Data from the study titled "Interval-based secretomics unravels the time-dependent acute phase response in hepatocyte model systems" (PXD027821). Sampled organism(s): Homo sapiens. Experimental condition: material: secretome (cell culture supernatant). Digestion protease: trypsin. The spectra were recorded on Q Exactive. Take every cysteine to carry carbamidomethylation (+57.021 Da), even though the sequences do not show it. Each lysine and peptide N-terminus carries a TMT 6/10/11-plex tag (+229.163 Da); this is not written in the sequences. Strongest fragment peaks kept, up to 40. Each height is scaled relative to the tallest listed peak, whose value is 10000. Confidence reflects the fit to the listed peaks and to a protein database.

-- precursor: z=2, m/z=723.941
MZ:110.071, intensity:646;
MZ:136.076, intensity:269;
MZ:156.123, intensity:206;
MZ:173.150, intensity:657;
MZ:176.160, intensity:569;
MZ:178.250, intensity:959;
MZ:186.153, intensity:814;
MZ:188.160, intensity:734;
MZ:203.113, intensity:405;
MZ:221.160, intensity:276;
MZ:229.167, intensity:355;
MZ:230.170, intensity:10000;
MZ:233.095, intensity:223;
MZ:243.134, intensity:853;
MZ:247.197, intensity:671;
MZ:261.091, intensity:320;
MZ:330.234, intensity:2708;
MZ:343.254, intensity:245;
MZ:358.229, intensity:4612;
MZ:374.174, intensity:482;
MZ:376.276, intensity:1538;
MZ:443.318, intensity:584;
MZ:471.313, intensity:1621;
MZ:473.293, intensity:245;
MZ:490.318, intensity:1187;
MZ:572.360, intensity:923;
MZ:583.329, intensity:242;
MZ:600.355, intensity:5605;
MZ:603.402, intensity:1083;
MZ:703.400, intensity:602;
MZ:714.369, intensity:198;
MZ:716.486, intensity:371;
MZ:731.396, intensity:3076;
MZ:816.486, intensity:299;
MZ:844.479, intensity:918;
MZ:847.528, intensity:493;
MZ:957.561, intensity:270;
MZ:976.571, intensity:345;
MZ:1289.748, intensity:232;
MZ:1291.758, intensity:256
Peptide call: QLEMILNK (0.99)
Mods: only the fixed ones; Chemical formula: C59[13C]8H117N13[15N]2O17S; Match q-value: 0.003; Order not shown by the fragments: none
Identified fragments: [(376.276, "y1"), (490.318, "y2"), (603.402, "y3"), (716.486, "y4"), (847.528, "y5"), (976.571, "y6"), (358.229, "b1"), (471.313, "b2"), (600.355, "b3"), (731.396, "b4"), (844.479, "b5"), (957.561, "b6"), (473.293, "y2-NH3"), (583.329, "b3-NH3"), (714.369, "b4-NH3"), (330.234, "a1"), (443.318, "a2"), (572.360, "a3"), (703.400, "a4"), (816.486, "a5"), (233.095, "internal-EM-CO"), (243.134, "internal-LE"), (261.091, "internal-EM"), (374.174, "internal-LEM"), (230.170, "whole tag")]